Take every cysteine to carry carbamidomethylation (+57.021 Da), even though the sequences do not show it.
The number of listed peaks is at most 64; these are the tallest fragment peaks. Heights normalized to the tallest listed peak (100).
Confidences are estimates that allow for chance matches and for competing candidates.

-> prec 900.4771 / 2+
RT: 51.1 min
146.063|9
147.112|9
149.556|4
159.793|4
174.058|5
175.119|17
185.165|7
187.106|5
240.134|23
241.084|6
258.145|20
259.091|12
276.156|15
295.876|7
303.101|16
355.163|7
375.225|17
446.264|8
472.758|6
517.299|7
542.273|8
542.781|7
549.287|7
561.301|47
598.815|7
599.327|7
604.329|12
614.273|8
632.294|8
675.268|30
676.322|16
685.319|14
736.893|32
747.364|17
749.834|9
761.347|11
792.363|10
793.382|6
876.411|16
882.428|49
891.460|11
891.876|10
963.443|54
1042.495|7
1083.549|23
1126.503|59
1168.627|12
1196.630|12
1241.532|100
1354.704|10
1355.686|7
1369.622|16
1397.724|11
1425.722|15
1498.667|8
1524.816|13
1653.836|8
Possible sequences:
  IVDVRDEQQISAAVEK (99%)
Mods: none | Formula: C76H130N22O28 | Calculated monoisotopic mass: 1798.9425 Da | Backbone bonds with an ion: 8 of 15 | Taxon: Homo sapiens | Neutral mass: 1798.940 Da | Peptide ends: one end was not made by the enzyme
Fragment annotation:
146.063|9 <?>
147.112|9 <y1>
149.556|4 <?>
159.793|4 <?>
174.058|5 <?>
175.119|17 <?>
185.165|7 <a2>
187.106|5 <?>
240.134|23 <?>
241.084|6 <?>
258.145|20 <y2-H2O>
259.091|12 <?>
276.156|15 <y2>
295.876|7 <?>
303.101|16 <?>
355.163|7 <?>
375.225|17 <y3>
446.264|8 <y4>
472.758|6 <?>
517.299|7 <y5>
542.273|8 <b9(2+)>
542.781|7 <y10-H2O(2+)>
549.287|7 <?>
561.301|47 <?>
598.815|7 <b10(2+)>
599.327|7 <?>
604.329|12 <y6>
614.273|8 <?>
632.294|8 <?>
675.268|30 <?>
676.322|16 <?>
685.319|14 <?>
736.893|32 <y13(2+)>
747.364|17 <?>
749.834|9 <?>
761.347|11 <?>
792.363|10 <?>
793.382|6 <?>
876.411|16 <?>
882.428|49 <?>
891.460|11 <p-H2O(2+)>
891.876|10 <?>
963.443|54 <?>
1042.495|7 <?>
1083.549|23 <b9>
1126.503|59 <?>
1168.627|12 <a10>
1196.630|12 <b10>
1241.532|100 <?>
1354.704|10 <b12>
1355.686|7 <y12-H2O>
1369.622|16 <?>
1397.724|11 <?>
1425.722|15 <b13>
1498.667|8 <?>
1524.816|13 <b14>
1653.836|8 <b15>

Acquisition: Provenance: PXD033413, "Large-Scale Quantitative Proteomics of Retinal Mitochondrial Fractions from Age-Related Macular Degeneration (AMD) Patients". Derived from Homo sapiens. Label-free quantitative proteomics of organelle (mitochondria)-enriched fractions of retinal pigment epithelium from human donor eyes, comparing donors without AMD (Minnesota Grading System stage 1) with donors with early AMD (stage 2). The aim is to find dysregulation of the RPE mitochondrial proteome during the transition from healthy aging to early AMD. The proteins were cleaved with trypsin. Acquired on Orbitrap Fusion Lumos.